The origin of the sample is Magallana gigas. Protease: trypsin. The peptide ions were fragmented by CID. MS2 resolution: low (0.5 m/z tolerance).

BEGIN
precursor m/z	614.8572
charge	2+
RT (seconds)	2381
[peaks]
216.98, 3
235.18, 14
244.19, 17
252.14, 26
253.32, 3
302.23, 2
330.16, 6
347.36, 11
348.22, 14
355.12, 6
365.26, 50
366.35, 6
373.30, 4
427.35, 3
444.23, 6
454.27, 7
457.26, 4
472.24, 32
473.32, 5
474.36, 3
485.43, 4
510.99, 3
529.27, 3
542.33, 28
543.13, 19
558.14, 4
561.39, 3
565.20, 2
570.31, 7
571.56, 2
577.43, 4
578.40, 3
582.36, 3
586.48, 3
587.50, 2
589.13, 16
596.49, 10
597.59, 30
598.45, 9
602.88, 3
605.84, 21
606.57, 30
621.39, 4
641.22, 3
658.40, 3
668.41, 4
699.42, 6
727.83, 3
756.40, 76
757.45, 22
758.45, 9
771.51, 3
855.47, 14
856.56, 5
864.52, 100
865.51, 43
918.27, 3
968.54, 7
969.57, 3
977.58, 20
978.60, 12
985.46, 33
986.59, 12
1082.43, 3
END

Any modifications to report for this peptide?
The answer is no.

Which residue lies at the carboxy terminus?
Lysine (K)

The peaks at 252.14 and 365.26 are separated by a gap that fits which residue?
Delta = 113.12; match: leucine or isoleucine (L/I) (residue mass 113.08).

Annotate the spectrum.
  244.19 y2
  472.24 y4
  668.41 y6
  864.52 y8
  977.58 y9
  252.14 b2
  365.26 b3
  561.39 b5
  658.40 b6
  757.45 b7
  985.46 b9
  454.27 y4-18
  235.18 b2-17
  348.22 b3-17
  444.23 b4-18
  968.54 b9-17
  605.84 prec-18^2+
  366.35 b3 13C
  473.32 y4 13C
  758.45 b7 13C
  865.51 y8 13C
  969.57 b9-17 13C
  978.60 y9 13C
  986.59 b9 13C

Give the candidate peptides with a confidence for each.
NHLPVPVIDPK (99%)